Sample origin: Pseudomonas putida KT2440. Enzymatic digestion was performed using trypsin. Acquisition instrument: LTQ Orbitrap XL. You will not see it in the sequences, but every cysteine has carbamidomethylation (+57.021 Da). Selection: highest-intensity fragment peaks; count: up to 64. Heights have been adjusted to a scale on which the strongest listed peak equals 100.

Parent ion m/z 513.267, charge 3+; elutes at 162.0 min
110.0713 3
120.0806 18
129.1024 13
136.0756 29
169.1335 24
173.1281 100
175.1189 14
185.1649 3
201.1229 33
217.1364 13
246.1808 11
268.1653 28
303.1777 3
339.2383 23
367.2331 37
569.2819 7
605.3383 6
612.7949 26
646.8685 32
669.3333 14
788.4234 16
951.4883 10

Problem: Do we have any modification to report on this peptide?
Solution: None.

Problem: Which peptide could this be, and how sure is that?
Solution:
1. SLLSDAYEEVKQR: very high, 99%

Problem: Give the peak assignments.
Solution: [(136.0756, "Y immonium"), (173.1281, "a2"), (175.1189, "y1"), (201.1229, "b2"), (303.1777, "y2"), (569.2819, "y9++"), (612.7949, "y10++"), (669.3333, "y11++"), (788.4234, "y6"), (951.4883, "y7")]

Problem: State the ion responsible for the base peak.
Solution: You are looking at a2 at m/z 173.1281, which corresponds to the first 2 residues (SL), charge 1+, minus CO.